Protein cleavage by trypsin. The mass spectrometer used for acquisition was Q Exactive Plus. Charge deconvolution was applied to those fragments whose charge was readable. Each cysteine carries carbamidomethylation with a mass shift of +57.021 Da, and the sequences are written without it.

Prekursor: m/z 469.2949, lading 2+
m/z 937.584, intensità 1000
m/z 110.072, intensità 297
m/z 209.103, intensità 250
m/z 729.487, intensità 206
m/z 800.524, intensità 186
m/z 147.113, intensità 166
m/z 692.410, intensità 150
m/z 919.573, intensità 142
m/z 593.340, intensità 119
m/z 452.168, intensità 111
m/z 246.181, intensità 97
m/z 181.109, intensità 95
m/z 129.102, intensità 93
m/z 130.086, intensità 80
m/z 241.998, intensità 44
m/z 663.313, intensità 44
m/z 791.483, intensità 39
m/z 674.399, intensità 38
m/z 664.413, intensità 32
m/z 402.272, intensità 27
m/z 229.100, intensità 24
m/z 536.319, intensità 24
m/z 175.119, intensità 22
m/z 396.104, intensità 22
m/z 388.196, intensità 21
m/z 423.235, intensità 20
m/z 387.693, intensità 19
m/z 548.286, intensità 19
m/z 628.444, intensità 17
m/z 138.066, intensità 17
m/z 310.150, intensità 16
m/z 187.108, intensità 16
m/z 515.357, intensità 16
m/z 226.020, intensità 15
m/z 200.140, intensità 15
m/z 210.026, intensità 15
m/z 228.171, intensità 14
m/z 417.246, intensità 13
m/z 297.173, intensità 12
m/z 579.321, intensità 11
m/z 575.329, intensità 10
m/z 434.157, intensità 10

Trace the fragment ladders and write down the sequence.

Converting the precursor at m/z 469.2949 (2+) to neutral mass gives 936.575 Da.

Take water plus a proton (19.018) as the start and read the y series from the C-terminus:
y1 147.113: +128.095 = K
y2 246.181: +99.068 = V
y(n) 402.272: +156.091 = possibly R, or G + V (order not shown)
y(n) 515.357: +113.085 = L/I
y(n) 628.444: +113.087 = L/I
y(n) 729.487: +101.043 = T
y(n) 800.524: +71.037 = A
Taking the last y ion from MH+ leaves 137.06 = H

b ladder as read from the N-terminus, with a proton (1.007) as the base:
b2 209.103: +208.096 = possibly A + H (order not shown)
b3 310.150: +101.047 = T
b4 423.235: +113.085 = L/I
b5 536.319: +113.084 = L/I
b6 593.340: +57.021 = G
b7 692.410: +99.070 = V
b8 791.483: +99.073 = V
From the final b ion to the full peptide (MH+, water subtracted): 128.09 = K

The peptide in the match is HATLLGVVK, at 936.576 Da by calculation. Caveat: nothing in these steps tells L from I.

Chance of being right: 99%
Peak labels:
immonium H: 110.072
y1-H2O+: 129.102
y1-NH3+: 130.086
y1+: 147.113
a2+: 181.109
b2+: 209.103
y2-H2O+: 228.171
y2+: 246.181
b6++: 297.173
b3+: 310.150
y4+: 402.272
b4+: 423.235
y5+: 515.357
b5+: 536.319
b6-H2O+: 575.329
b6+: 593.340
y6+: 628.444
a7+: 664.413
b7-H2O+: 674.399
b7+: 692.410
y7+: 729.487
b8+: 791.483
y8+: 800.524
p+: 937.584